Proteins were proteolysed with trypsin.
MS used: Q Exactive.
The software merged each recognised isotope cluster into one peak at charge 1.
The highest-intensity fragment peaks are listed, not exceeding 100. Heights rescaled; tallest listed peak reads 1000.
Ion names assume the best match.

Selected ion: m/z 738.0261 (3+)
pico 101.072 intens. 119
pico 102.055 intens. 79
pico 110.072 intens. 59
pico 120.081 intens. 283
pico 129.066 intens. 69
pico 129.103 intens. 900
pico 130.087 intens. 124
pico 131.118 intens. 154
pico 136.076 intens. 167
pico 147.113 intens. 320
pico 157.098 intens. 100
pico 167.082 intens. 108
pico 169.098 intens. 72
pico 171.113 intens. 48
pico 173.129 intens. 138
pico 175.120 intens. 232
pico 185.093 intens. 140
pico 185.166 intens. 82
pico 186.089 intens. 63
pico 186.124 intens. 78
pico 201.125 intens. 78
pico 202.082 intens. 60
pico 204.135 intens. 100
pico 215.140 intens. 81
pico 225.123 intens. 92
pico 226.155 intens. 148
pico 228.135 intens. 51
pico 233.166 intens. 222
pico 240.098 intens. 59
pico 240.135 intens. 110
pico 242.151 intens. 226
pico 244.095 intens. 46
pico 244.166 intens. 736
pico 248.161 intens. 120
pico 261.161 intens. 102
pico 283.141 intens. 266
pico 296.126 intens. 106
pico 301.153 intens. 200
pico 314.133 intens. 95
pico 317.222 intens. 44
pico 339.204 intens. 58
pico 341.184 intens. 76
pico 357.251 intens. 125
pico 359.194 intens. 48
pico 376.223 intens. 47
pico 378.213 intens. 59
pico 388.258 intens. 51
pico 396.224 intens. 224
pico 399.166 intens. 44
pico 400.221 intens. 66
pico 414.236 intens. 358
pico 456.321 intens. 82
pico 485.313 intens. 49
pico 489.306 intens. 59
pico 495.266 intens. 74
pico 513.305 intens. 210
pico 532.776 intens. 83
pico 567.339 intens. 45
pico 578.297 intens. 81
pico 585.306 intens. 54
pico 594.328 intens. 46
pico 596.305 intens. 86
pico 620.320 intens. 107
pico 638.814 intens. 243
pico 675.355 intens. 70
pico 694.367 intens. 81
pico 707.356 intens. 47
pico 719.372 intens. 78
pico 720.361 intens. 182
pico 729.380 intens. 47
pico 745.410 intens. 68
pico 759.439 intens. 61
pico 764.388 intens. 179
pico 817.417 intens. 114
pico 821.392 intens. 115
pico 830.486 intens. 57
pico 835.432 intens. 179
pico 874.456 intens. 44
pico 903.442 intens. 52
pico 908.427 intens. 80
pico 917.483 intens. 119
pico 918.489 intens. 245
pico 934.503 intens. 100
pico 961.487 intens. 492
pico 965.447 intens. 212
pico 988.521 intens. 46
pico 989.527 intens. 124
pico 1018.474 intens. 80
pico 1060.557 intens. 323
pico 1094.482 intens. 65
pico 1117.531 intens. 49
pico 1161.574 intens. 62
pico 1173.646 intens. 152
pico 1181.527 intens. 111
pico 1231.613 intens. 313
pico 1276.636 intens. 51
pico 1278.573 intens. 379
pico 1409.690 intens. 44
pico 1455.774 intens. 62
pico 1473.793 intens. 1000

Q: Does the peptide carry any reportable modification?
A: None.

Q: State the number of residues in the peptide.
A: 24 residues long.

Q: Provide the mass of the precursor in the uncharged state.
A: 2211.056 Da; that is (m/z − 1.00728) times 3.

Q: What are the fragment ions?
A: 175.120 (y1 +R) | 620.320 (y5) | 707.356 (y6 +S) | 821.392 (y8 +GG) | 908.427 (y9 +S) | 965.447 (y10 +G) | 1094.482 (y11 +E) | 1181.527 (y12 +S) | 1278.573 (y13 +P) | 341.184 (b4) | 596.305 (b7 +PAS) | 764.388 (b9 +PA) | 835.432 (b10 +A) | 934.503 (b11 +V) | 578.297 (b7-H2O) | 675.355 (b8-H2O) | 817.417 (b10-H2O) | 171.113 (a2) | 242.151 (a3) | 102.055 (immonium E)

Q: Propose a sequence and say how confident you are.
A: TPAAPASPAAVPSEGSGGSTTGWR
Probability: 0.99

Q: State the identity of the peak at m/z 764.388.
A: Peak m/z 764.388 -> b9: the first 9 residues (TPAAPASPA), charge 1+.

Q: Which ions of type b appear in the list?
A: b4, b7, b9, b10 and b11.

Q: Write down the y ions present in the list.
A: y1, y5, y6, y8, y9, y10, y11, y12 and y13.

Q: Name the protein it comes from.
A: Major centromere autoantigen B (CENPB, P07199), residues 150 to 173.